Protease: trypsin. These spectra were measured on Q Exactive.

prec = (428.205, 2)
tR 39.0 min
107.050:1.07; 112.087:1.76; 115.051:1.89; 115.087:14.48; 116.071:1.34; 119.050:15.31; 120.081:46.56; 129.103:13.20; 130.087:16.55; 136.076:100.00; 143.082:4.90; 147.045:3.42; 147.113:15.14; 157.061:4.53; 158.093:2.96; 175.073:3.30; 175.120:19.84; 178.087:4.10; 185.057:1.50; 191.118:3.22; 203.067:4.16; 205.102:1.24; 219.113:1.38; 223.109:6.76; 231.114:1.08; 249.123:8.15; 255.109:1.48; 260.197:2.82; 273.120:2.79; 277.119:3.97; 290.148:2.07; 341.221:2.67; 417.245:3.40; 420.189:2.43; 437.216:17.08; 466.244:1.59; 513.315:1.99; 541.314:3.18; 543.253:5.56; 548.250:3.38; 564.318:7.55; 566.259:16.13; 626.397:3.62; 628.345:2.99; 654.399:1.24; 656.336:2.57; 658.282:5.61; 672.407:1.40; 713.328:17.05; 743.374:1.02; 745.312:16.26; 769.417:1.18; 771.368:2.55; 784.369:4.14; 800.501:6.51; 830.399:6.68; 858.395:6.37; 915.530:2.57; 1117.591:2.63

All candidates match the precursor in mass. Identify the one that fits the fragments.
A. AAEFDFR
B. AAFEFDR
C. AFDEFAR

The peptide is AAFEFDR (B). Count the b and y ions that match: 5 for A, 7 for B and 3 for C.

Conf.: almost certain
Assignments: imm R-17 = 112.087, a2 = 115.087, imm F = 120.081, b2 = 143.082, y1-17 = 158.093, y1 = 175.120, y2-17 = 273.120, b3 = 290.148, y3-17 = 420.189, y3 = 437.216, b5-18 = 548.250, b5 = 566.259, y5 = 713.328, y6 = 784.369